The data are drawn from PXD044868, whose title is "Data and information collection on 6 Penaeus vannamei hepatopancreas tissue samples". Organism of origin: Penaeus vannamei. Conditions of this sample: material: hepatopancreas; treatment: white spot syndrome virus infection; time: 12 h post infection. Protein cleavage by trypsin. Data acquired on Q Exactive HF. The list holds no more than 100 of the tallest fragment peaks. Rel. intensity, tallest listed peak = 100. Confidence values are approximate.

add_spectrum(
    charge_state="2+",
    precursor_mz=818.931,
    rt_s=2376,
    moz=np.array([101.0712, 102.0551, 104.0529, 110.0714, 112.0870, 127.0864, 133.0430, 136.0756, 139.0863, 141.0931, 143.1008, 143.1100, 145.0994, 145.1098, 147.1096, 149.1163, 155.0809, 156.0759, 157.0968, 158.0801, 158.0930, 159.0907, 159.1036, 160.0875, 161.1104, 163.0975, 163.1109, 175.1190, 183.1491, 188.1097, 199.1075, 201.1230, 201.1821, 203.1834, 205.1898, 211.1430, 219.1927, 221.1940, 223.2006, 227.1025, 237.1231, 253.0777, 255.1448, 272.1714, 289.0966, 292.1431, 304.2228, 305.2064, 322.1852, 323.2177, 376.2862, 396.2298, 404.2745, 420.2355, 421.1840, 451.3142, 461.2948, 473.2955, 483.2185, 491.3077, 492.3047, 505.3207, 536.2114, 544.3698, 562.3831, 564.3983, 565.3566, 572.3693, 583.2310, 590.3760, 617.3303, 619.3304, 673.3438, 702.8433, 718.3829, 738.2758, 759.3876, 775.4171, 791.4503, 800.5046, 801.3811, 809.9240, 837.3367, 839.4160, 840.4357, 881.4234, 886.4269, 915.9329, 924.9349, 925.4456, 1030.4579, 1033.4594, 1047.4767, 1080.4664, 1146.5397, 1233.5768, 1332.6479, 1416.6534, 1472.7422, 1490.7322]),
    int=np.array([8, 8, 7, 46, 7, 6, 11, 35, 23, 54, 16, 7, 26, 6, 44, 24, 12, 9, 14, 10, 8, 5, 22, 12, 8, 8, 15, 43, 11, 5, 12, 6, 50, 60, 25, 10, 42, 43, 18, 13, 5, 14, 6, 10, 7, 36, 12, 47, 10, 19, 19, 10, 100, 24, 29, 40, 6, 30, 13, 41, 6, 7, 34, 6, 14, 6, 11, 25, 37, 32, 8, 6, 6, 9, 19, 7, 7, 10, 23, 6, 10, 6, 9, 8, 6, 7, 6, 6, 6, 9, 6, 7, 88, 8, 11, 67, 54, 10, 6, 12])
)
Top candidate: unidentified
Neutral mass: 1635.847 Da